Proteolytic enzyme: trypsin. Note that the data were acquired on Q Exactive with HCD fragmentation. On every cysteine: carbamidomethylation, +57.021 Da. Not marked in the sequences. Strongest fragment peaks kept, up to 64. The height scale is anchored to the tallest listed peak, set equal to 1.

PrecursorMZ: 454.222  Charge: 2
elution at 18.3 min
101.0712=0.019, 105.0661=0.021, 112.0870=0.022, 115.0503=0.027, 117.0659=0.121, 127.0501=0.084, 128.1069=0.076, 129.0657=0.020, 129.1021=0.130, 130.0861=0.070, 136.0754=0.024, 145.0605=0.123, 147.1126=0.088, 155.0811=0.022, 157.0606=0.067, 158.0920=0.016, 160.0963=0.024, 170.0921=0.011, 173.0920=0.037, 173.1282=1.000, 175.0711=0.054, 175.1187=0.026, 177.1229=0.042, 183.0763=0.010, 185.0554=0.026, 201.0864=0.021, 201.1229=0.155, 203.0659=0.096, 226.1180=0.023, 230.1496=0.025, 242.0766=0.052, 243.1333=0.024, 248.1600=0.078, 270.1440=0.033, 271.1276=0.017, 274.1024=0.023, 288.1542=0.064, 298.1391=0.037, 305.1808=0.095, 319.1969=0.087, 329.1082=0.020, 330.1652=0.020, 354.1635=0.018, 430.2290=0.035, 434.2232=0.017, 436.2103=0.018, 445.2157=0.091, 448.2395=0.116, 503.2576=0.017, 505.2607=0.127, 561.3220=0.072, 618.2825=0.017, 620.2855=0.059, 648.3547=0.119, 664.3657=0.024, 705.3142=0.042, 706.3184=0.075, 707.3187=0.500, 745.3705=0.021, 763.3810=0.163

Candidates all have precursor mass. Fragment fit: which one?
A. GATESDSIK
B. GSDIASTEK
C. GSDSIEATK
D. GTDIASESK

Final answer: C, GSDSIEATK.

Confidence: very strong, 99%
Fragment assignments:
763.3810,y7
129.1021,y1-H2O
145.0605,b2
117.0659,a2
648.3547,y6
448.2395,y4
445.2157,parent-H2O(2+)
147.1126,y1
319.1969,y3
127.0501,b2-H2O
248.1600,y2
561.3220,y5
130.0861,y1-NH3
242.0766,b3-H2O
430.2290,y4-H2O
230.1496,y2-H2O
745.3705,y7-H2O
329.1082,b4-H2O
330.1652,int(SIE)